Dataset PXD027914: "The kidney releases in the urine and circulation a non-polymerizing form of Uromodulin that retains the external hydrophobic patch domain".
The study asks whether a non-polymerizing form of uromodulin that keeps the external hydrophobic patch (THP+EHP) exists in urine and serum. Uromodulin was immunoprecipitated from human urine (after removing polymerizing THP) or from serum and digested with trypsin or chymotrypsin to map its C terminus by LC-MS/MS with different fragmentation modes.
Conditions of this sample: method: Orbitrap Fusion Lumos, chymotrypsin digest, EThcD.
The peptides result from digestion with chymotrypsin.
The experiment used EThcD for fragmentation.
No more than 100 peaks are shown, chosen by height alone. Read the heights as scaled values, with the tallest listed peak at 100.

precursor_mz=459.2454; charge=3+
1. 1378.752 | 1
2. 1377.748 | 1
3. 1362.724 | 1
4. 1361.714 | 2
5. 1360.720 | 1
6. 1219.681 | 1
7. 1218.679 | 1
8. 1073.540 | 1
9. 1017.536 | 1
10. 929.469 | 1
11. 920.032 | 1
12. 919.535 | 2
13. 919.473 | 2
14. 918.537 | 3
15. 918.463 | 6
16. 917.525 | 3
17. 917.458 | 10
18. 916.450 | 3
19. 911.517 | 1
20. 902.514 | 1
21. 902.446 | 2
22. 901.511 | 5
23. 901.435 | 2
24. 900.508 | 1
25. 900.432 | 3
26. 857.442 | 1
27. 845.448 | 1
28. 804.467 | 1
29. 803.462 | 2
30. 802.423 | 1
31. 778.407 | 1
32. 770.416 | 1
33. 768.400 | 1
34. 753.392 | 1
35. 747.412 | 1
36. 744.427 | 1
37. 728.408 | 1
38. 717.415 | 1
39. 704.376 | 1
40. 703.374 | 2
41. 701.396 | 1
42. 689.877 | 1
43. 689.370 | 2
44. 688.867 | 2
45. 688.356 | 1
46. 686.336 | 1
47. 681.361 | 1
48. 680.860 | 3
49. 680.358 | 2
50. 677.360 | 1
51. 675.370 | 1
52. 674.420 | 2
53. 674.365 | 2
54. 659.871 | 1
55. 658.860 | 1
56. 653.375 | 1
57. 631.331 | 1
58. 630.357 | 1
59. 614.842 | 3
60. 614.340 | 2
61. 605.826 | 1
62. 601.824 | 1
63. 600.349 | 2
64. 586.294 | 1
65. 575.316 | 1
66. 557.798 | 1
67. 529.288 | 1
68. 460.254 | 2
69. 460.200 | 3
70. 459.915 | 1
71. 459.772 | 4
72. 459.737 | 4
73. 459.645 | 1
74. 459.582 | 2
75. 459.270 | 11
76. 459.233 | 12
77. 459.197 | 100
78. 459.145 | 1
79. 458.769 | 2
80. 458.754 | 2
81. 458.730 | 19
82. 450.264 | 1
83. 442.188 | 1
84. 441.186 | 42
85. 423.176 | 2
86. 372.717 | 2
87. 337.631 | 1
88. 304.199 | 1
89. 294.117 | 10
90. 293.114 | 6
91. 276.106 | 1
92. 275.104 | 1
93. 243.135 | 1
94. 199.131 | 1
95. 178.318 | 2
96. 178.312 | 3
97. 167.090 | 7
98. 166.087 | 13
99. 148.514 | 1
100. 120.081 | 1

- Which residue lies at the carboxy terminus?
  Phenylalanine, i.e. F.

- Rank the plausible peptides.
  TGKGVDQEPKGIF
Confidence in the match: 99%

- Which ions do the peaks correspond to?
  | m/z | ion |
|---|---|
| 120.081 | imm. F |
| 166.087 | y(1) |
| 304.199 | c(3) |
| 529.288 | c(10)^2 |
| 557.798 | c(11)^2 |
| 575.316 | c(6) |
| 605.826 | b(12)^2 |
| 614.340 | c(12)^2 |
| 675.370 | z(6)+H |
| 703.374 | c(7) |
| 704.376 | c(7) M+1 |
| 802.423 | z(7) |
| 916.450 | y(8)-NH3 |
| 917.458 | z(8) |
| 918.463 | z(8)+H |
| 919.473 | z(8)+H M+1 |
| 929.469 | c(9) |
| 1073.540 | z(10) |

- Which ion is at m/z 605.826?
  m/z 605.826 corresponds to b(12)^2, i.e. the first 12 residues (TGKGVDQEPKGI), charge 2+.

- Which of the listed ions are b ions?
  b12.

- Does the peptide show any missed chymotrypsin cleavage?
  Zero.